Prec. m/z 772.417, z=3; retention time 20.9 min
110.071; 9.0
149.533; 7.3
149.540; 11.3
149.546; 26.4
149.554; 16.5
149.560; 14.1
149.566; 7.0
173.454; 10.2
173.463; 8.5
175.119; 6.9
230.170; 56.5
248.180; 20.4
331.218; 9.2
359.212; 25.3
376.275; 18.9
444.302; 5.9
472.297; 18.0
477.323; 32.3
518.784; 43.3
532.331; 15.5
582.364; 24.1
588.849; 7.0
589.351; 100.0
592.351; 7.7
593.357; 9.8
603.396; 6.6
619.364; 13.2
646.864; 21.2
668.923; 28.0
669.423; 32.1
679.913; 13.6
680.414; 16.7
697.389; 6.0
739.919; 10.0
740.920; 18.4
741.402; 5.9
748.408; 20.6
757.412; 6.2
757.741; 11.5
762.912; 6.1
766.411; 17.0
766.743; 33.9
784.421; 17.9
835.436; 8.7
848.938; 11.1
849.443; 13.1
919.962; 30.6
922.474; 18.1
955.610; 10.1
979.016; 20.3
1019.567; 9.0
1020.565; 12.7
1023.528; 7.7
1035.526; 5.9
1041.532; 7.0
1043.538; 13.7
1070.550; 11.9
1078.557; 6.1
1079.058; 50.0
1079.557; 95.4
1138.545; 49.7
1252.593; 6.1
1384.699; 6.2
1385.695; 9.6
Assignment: [TMT6plex]-ELFESSTN[Deamidated]NNK[TMT6plex]DTK[TMT6plex]
Probability: 0.80
Lower-ranked matches: [TMT6plex]-ELFESSTNN[Deamidated]NK[TMT6plex]DTK[TMT6plex] 0.15
From protein: Unconventional myosin-VI (MYO6, Q9UM54)
Position in protein: 619-632
Neutral mass: 2314.229 Da
Peak identities, taking the likeliest candidate: 376.275 = y1 +K[TMT6plex] | 477.323 = y2 +T | 592.351 = y3 +D | 532.331 = y5++ +NK[TMT6plex] | 589.351 = y6++ +N | 646.864 = y7++ +N[Deamidated] | 697.389 = y8++ +T | 784.421 = y10++ +SS | 848.938 = y11++ +E | 979.016 = y13++ +LF | 359.212 = b1 +[TMT6plex]-E | 472.297 = b2 +L | 619.364 = b3 +F | 748.408 = b4 +E | 835.436 = b5 +S | 922.474 = b6 +S | 1023.528 = b7 +T | 1138.545 = b8 +N[Deamidated] | 1252.593 = b9 +N | 919.962 = b12++ +NK[TMT6plex]D | 331.218 = a1 | 444.302 = a2 | 766.411 = parent-H2O+++ | 766.743 = parent-NH3+++ | 230.170 = whole tag | 849.443 = y11++ iso1

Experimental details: The sample comes from Homo sapiens. Experimental condition: material: sperm from semen; clinical group: normal. Digestion: trypsin. Mass spectrometer Orbitrap Fusion, fragmentation HCD.